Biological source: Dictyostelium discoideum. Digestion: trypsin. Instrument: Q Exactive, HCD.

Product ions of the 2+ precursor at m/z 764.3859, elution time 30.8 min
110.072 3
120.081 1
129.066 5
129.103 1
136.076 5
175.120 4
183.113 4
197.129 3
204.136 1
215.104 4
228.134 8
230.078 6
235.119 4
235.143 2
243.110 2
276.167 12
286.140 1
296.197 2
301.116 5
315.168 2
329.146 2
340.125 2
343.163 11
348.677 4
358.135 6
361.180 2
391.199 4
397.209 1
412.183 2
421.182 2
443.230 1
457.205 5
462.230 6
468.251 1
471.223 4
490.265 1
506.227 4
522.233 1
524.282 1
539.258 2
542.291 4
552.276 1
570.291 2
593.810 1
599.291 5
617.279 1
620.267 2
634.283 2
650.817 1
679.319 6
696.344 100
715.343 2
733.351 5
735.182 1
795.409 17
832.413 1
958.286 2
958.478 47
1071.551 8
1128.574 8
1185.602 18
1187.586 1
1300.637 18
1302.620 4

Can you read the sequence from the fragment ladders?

With a charge of 2+, the precursor at m/z 764.3859 amounts to 1526.757 Da as a neutral molecule.

In the y series, reading runs from the C-terminus and begins at water plus a proton (19.018):
y1 175.120: +156.102 = R
y2 276.167: +101.047 = T
y 462.230: +186.063 = a gap, perhaps W, or A + D, or E + G
y 599.291: +137.061 = H
y 696.344: +97.053 = P
y 795.409: +99.065 = V
y 958.478: +163.069 = Y
y 1071.551: +113.073 = L/I
y 1128.574: +57.023 = G
y 1185.602: +57.028 = G
y 1300.637: +115.035 = D
What is left from the last y ion to MH+: 227.13 = a gap, perhaps A + R, or L/I + N, or Q + V

b series from the N-terminal end, starting value H+ (1.007):
b 129.066: +128.059 = a gap, perhaps Q, or A + G
b 228.134: +99.068 = V
b 343.163: +115.029 = D
b 457.205: +114.042 = tentatively N, or G + G
b 570.291: +113.086 = L/I
b 733.351: +163.060 = Y
b 832.413: +99.062 = V

Reading, N- to C-terminus: [128.059 Da]VDGGLYVPH[186.063 Da]TR (unresolved stretches are given as masses). Any L could be I.

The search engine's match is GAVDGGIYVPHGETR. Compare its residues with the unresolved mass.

128.059 = GA (calculated 128.059)
186.063 = GE (calculated 186.064)
Peptide mass: 1526.748 Da (calculated).

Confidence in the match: 0.99
Identified fragments: H immonium at 110.072; b2 at 129.066; Y immonium at 136.076; y1 at 175.120; int. VP at 197.129; int. VD at 215.104; b3 at 228.134; int. DGG at 230.078; int. PH at 235.119; y2 at 276.167; int. AVD at 286.140; a4 at 315.168; int. VDGG at 329.146; b4 at 343.163; int. GGIY at 391.199; int. PHGE at 421.182; b6 at 457.205; y4 at 462.230; y8-NH3²⁺ at 471.223; int. PHGET at 522.233; a7 at 542.291; b7-H2O at 552.276; b7 at 570.291; y5 at 599.291; y12²⁺ at 650.817; y6-NH3 at 679.319; y6 at 696.344; b8-H2O at 715.343; b8 at 733.351; y7 at 795.409; b9 at 832.413; y8 at 958.478; y9 at 1071.551; y10 at 1128.574; y11 at 1185.602; y12 at 1300.637